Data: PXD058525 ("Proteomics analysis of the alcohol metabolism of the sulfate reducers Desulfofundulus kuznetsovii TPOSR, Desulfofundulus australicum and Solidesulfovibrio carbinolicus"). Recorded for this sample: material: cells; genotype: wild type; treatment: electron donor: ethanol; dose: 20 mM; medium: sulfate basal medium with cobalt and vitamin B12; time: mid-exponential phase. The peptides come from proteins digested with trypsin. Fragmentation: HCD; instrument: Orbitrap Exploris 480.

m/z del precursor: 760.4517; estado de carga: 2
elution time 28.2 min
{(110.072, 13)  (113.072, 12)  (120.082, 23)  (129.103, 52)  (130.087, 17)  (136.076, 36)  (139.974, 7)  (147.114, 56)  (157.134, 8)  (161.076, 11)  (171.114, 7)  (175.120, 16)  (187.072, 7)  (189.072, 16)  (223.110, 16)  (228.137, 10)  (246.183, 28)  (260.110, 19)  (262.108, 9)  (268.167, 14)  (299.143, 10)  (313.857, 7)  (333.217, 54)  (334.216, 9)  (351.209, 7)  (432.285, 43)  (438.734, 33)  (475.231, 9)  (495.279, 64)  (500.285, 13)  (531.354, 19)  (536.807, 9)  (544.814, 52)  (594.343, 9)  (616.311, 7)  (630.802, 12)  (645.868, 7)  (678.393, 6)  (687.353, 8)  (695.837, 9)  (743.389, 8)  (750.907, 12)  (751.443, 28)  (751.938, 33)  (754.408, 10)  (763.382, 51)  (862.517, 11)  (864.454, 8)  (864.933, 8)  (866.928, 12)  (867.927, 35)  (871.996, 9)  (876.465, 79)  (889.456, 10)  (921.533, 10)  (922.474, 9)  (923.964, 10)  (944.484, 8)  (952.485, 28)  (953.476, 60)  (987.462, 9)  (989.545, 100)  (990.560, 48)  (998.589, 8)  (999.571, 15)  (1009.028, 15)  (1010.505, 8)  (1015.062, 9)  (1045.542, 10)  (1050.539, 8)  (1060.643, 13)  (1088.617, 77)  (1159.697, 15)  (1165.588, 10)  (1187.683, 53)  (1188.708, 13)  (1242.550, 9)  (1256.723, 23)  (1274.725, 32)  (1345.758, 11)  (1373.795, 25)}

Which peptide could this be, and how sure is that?
  RYATVGDIIVVSVK, 99%

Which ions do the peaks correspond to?
- y1-H2O, 129.103
- y1-NH3, 130.087
- immonium Y, 136.076
- y1, 147.114
- y2, 246.183
- y3, 333.217
- y4, 432.285
- b8^2, 438.734
- b4-NH3, 475.231
- b9^2, 495.279
- y5, 531.354
- b10^2, 544.814
- b11^2, 594.343
- b13-H2O^2, 678.393
- parent-H2O^2, 751.443
- parent-NH3^2, 751.938
- b7, 763.382
- b8, 876.465
- b9, 989.545
- b10, 1088.617
- a11, 1159.697
- b11, 1187.683
- b12-H2O, 1256.723
- b12, 1274.725
- b13, 1373.795